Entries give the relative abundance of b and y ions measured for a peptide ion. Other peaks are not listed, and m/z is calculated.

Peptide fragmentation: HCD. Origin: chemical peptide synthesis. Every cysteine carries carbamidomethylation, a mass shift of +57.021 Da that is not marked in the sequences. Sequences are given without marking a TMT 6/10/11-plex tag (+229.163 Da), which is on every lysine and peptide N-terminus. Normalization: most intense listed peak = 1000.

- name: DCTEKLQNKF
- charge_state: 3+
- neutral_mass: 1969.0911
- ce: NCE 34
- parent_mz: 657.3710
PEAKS
166.0863 (40)(y1) 345.1971 (1000)(b1) 505.2278 (190)(b2) 523.3442 (300)(y2) 546.7916 (530)(b5^2) 603.3337 (470)(b6^2) 606.2755 (120)(b3) 618.3975 (470)(y6^2) 637.3871 (450)(y3) 667.3629 (380)(b7^2)
682.9188 (100)(y7^2) 724.3844 (200)(b8^2) 735.3181 (240)(b4) 765.4457 (280)(y4) 813.4579 (370)(y9^2) 878.5297 (180)(y5) 1092.5759 (30)(b5) 1205.6600 (20)(b6) 1235.7876 (20)(y6) 1333.7186 (20)(b7)

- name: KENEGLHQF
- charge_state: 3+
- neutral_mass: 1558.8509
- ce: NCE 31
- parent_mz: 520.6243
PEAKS
166.0863 (40)(y1) 294.1448 (50)(y2) 294.2177 (10)(b1^2) 358.7390 (30)(b2^2) 415.7604 (20)(b3^2) 431.2037 (30)(y3) 480.2817 (70)(b4^2) 508.7925 (330)(b5^2) 565.3345 (1000)(b6^2) 633.8640 (530)(b7^2)
1016.5777 (40)(b5) 1129.6617 (150)(b6)

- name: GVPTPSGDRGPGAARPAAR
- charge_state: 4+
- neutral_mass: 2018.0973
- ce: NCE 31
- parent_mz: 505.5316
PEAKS
360.5442 (1000)(y11^3) 386.2601 (1000)(b2) 414.2459 (500)(y4) 535.9601 (500)(b15^3) 545.2888 (500)(y17^3) 584.3605 (500)(b4)

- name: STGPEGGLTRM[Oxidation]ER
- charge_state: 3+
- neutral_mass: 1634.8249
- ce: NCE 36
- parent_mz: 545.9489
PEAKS
175.1190 (576)(y1) 304.1616 (91)(y2) 317.2022 (121)(b1) 418.2499 (91)(b2) 451.1969 (30)(y3) 468.2400 (364)(y8^2) 475.2714 (1000)(b3) 593.3249 (121)(b10^2) 609.7984 (30)(y11^2) 660.3223 (61)(y12^2)
666.8426 (30)(b11^2) 701.3668 (545)(b5) 731.3639 (182)(b12^2) 758.3882 (121)(b6) 815.4097 (394)(b7) 928.4937 (61)(b8)

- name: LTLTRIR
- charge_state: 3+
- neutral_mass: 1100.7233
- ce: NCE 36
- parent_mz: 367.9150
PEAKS
175.1190 (660)(y1) 222.6557 (60)(y3^2) 273.1795 (50)(y4^2) 288.2030 (320)(y2) 329.7216 (80)(y5^2) 343.2543 (750)(b1) 380.2454 (310)(y6^2) 407.7710 (180)(b5^2) 444.3041 (1000)(y3) 545.3518 (80)(y4)
557.3860 (210)(b3) 658.4359 (130)(y5) 759.4835 (130)(y6)

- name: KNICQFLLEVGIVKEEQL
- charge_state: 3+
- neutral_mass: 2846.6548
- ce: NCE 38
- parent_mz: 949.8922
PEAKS
260.1605 (10)(y2) 294.2177 (10)(b1^2) 351.2392 (30)(b2^2) 407.7812 (50)(b3^2) 487.7896 (150)(y6^2) 551.8258 (710)(b5^2) 587.4281 (40)(b1) 625.3600 (1000)(b6^2) 681.9020 (810)(b7^2) 701.4710 (50)(b2)
738.4441 (340)(b8^2) 802.9654 (380)(b9^2) 814.5551 (30)(b3) 852.4996 (40)(b10^2) 875.5035 (170)(y5) 881.0103 (80)(b11^2) 974.5720 (180)(y6) 1087.6560 (60)(y7) 1102.6443 (50)(b5) 1144.6775 (210)(y8)
1243.7460 (100)(y9) 1249.7128 (50)(b6) 1362.7968 (30)(b7) 1372.7885 (80)(y10) 1475.8809 (10)(b8) 1485.8726 (60)(y11) 1604.9235 (20)(b9)

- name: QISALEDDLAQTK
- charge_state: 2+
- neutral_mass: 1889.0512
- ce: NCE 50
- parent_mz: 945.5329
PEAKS
358.2288 (1000)(b1) 376.2757 (110)(y1) 471.3128 (240)(b2) 477.3234 (60)(y2) 558.3448 (270)(b3) 605.3820 (10)(y3) 629.3820 (110)(b4) 676.4191 (10)(y4) 742.4661 (20)(b5) 1101.5625 (10)(b8)

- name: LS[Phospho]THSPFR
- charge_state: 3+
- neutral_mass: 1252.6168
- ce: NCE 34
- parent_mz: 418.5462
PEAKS
175.1190 (430)(y1) 210.1237 (70)(y3^2) 253.6397 (10)(y4^2) 322.1874 (80)(y2) 343.2543 (90)(b1) 374.6833 (20)(b4^2) 419.2401 (1000)(y3) 506.2722 (780)(y4) 643.3311 (50)(y5)